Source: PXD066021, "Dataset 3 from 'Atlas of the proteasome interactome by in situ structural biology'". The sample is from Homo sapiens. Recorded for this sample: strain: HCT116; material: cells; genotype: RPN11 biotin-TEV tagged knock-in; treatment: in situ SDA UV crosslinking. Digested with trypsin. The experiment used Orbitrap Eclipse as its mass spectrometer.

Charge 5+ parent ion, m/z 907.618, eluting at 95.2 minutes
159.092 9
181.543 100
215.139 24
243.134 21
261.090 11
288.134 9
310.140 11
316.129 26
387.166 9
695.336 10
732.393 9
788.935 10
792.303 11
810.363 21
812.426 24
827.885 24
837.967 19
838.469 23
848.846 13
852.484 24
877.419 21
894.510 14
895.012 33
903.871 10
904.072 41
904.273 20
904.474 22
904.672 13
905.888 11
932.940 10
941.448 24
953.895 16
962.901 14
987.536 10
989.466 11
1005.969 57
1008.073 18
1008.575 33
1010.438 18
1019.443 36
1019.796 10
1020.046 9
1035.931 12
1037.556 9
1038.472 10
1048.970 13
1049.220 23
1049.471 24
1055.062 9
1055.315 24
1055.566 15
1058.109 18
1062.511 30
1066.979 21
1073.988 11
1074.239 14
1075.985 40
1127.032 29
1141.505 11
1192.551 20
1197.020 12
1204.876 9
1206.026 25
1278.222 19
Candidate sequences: {"EIVPYNMAHNAEHEACDLLMEIEQVDMLEKDIDENAYAK": "90%"}
Share of listed intensity explained: 39%
Species: Homo sapiens
Residues whose order the peaks leave open: E1-I2, V3-D17, D26-K30, D31-I32, E34-K39
Annotated peaks: a2 at 215.14, b2 at 243.13, y6 at 695.34, y7 at 810.36, y14++ at 827.89, y15++ at 877.42, y16-NH3++ at 932.94, y16++ at 941.45, b17-H2O++ at 953.90, b17++ at 962.90, y17++ at 1005.97, b18-H2O++ at 1010.44, b18++ at 1019.44, y9 at 1038.47, y18++ at 1062.51, b19-H2O++ at 1066.98, b19++ at 1075.99, y19++ at 1127.03, b20++ at 1141.51, y20++ at 1192.55, b21-H2O++ at 1197.02, b21++ at 1206.03